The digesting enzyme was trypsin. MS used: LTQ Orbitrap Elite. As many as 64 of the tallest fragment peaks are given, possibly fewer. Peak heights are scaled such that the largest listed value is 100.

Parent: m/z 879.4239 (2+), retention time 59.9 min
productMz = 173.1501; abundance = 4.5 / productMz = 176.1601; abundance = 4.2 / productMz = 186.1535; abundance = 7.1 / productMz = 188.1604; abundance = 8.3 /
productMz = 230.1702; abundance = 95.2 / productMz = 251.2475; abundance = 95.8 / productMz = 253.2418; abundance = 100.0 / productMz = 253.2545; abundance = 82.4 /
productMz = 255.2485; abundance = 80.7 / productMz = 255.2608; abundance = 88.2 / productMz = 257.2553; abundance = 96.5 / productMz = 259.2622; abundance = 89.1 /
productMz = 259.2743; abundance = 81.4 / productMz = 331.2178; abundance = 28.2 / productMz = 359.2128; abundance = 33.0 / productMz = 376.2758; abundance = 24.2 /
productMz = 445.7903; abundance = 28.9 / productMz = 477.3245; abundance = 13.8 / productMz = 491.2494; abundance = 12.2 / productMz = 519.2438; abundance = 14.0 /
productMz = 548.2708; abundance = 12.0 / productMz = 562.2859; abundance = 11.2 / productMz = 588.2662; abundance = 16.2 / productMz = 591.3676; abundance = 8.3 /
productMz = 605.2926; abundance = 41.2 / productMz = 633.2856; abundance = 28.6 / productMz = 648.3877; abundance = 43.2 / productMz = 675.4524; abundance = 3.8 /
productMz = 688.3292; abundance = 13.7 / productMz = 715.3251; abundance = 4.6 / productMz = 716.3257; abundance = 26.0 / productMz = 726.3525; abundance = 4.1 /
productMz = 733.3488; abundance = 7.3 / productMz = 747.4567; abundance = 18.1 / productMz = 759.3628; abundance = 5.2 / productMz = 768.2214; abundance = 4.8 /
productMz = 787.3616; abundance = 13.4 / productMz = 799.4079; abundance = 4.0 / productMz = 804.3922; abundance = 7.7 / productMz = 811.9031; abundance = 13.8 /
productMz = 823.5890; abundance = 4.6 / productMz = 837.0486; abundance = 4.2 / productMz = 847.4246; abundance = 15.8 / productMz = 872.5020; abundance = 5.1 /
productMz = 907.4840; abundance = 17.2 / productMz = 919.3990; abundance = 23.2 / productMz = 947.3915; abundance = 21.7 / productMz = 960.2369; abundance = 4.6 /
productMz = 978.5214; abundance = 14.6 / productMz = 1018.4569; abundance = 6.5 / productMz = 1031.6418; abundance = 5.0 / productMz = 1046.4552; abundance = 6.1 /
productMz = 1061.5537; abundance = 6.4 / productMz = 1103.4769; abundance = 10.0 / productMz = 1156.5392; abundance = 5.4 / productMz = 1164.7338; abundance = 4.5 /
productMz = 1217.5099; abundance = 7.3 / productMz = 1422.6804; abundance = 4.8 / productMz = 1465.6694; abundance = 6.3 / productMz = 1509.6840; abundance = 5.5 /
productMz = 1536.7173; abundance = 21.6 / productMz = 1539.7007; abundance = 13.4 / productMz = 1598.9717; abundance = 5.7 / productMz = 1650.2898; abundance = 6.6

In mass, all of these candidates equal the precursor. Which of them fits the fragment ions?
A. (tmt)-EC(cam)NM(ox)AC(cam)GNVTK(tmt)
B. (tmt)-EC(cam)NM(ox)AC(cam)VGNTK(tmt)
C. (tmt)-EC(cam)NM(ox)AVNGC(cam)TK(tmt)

It is B, (tmt)-EC(cam)NM(ox)AC(cam)VGNTK(tmt). Matched b and y ions: 8 for A, 10 for B and 7 for C.

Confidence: 99%
Peaks accounted for:
230.1702 → cleaved tag
331.2178 → a1
359.2128 → b1
376.2758 → y1
477.3245 → y2
491.2494 → a2
519.2438 → b2
591.3676 → y3
605.2926 → a3
633.2856 → b3
648.3877 → y4
716.3257 → b4-CH4SO
747.4567 → y5
787.3616 → b5-CH4SO
847.4246 → precursor-CH4SO++
907.4840 → y6
947.3915 → b6-CH4SO
978.5214 → y7
1046.4552 → b7-CH4SO
1103.4769 → b8-CH4SO